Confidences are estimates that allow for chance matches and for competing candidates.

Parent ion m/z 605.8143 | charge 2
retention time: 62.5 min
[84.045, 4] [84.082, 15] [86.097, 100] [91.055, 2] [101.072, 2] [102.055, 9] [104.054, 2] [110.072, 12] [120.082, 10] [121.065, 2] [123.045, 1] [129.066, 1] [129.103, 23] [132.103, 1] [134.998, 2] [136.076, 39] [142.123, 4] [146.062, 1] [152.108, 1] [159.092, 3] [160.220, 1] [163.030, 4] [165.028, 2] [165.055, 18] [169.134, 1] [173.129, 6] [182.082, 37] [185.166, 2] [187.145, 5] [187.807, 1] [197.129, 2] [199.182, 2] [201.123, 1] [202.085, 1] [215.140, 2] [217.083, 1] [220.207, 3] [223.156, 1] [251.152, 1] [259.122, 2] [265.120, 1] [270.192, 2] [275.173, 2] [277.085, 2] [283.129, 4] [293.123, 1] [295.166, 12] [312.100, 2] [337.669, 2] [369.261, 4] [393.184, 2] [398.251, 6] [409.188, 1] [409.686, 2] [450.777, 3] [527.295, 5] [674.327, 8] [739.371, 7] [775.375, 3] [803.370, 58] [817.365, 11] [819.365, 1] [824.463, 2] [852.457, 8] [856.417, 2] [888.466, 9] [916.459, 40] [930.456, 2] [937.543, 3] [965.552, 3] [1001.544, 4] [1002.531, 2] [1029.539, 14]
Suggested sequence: RLQEM[+15.9949]EILY 99%
PTMs: oxidation on M5
Elemental formula: C53H87N13O17S
Calculated mass: 1209.6064 Da
Intensity explained: 67%
Cleavages seen: 7 of 8
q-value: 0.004
Protein: Kinesin-like protein KIF1B (KIF1B, O60333)
Species: Homo sapiens
Stretches of unproven order: R1-L2
Ions assigned:
  86.097 imm(L/I)
  803.370 b6
  916.459 b7
  136.076 imm(Y)
  182.082 y1
  1029.539 b8
  295.166 y2
  888.466 a7
  102.055 imm(E)
  674.327 b5
  852.457 b7-64
  739.371 b6-64
  398.251 b3
  527.295 b4
  84.045 imm(E-18)
  1001.544 a8
  775.375 a6
  277.085 EM[+15.9949] internal
  104.054 imm(M)
  337.669 b5(2+)
  270.192 b2
  393.184 b6-18(2+)
  101.072 imm(Q)

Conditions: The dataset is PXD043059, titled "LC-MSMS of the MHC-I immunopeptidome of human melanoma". Sample from Homo sapiens. Experimental condition: extract: MHC class I immunoprecipitated peptides. No protease was added before measurement. The data come from orbitrap.